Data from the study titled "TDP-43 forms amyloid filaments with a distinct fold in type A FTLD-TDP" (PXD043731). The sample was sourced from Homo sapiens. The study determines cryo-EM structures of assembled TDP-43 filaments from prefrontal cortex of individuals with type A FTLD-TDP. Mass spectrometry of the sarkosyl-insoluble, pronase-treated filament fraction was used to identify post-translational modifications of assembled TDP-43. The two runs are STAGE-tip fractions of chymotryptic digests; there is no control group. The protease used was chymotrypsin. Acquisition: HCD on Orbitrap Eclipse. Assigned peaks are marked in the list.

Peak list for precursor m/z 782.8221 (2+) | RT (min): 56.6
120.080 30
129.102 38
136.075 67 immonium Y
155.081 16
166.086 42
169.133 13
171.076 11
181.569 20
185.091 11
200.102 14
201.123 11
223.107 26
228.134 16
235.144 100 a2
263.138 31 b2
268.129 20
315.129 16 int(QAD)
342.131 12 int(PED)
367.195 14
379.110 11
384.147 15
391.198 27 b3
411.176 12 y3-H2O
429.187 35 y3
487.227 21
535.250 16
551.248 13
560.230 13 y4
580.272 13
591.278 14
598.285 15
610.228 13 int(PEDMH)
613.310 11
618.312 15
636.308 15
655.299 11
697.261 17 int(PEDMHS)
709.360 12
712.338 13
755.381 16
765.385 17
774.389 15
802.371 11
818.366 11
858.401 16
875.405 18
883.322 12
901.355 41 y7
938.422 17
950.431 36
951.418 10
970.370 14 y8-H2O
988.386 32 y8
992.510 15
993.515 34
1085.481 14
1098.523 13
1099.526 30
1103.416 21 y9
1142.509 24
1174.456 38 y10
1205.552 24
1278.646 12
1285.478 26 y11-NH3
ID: YVQADSPEDMHSW
ID confidence: near certain
PTMs: none | Calculated monoisotopic mass: 1563.6300 Da | Precursor error: -0.2 ppm | Explained intensity: 39% | From protein: Pleckstrin homology domain-containing family A member 2 (PLEKHA2, Q9HB19) | Location: 277-289 | Measured neutral mass: 1563.630 Da | Order not shown by the fragments: Y1-V2, P7-D9, H11-W13